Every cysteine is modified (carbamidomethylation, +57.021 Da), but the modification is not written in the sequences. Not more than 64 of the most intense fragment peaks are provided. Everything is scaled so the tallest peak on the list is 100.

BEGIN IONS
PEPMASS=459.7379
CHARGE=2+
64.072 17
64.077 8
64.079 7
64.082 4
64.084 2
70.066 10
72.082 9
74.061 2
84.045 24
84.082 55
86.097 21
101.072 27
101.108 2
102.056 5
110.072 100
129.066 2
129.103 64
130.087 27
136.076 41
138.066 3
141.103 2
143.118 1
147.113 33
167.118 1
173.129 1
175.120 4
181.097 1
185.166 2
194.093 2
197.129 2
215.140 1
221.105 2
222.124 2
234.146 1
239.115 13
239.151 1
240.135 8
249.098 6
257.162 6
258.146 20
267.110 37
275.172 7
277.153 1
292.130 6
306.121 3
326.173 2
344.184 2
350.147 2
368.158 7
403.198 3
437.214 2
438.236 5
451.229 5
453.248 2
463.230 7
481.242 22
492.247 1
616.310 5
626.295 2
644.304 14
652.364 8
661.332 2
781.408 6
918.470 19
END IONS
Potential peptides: {"HETLYQK": "firm"}
PTMs: none
Elemental formula: C41H63N11O13
Explained intensity: 85%
Bonds covered: 6 of 6
Observed mass: 917.461 Da
Termini: one end was not made by the enzyme
Residues whose order the peaks leave open: none
Assigned peaks: y1 (147.113), y2 (275.172), y3 (438.236), y5 (652.364), y6 (781.408), b2 (267.110), b3 (368.158), b4 (481.242), b5 (644.304), y1-H2O (129.103), y1-NH3 (130.087), y2-H2O (257.162), y2-NH3 (258.146), b2-H2O (249.098), b3-H2O (350.147), b4-H2O (463.230), b5-H2O (626.295), a2 (239.115), a4 (453.248), a5 (616.310), prec-NH3 2+ (451.229), prec (918.470), TL-H2O internal (197.129), TL internal (215.140), LY internal (277.153), YQ internal (292.130), ETL-H2O internal (326.173), ETL internal (344.184), immonium T (74.061), immonium E-H2O (84.045), immonium K-NH3 (84.082), immonium L/I (86.097), immonium Q (101.072), immonium K (101.108), immonium E (102.056), immonium H (110.072), immonium Y (136.076)

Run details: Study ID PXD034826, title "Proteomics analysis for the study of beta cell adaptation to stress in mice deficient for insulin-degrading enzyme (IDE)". This one is from Mus musculus. The sample: strain: NOD; material: pancreatic islets. The enzyme used for digestion was trypsin. Note that the instrument was timsTOF. Charge deconvolution was applied to those fragments whose charge was readable.